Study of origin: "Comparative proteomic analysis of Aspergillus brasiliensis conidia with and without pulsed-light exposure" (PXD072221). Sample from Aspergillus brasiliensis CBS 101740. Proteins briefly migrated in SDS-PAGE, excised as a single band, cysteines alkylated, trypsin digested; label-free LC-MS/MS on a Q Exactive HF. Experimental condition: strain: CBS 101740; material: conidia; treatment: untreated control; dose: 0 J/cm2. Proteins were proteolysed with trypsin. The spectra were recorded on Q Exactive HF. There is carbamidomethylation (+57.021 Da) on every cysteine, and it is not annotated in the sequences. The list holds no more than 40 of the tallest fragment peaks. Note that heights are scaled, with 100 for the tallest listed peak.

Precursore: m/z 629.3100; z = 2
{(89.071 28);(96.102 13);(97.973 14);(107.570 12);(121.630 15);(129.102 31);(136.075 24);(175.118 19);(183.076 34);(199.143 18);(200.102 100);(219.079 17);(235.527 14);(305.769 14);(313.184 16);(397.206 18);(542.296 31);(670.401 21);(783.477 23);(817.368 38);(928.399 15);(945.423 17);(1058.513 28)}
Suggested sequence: AQIQAAYDSYK [strong]
PTMs: none
Chemical formula: C56H84N14O19
Monoisotopic mass: 1256.6037 Da
Precursor mass error: +1.4 ppm
Intensity explained: 57%
Protein match: C2H2-type domain-containing protein (ASPBRDRAFT_131779, A0A1L9UB76)
Location: 120-130
Organism: Aspergillus brasiliensis
Order taken from the database: A1-Q2, A5-D8, S9-K11
Assigned peaks: [(129.102, "y1-H2O"), (136.075, "Y immonium"), (183.076, "b2-NH3"), (200.102, "b2"), (313.184, "b3"), (397.206, "y3"), (817.368, "y7"), (928.399, "y8-NH3"), (945.423, "y8"), (1058.513, "y9")]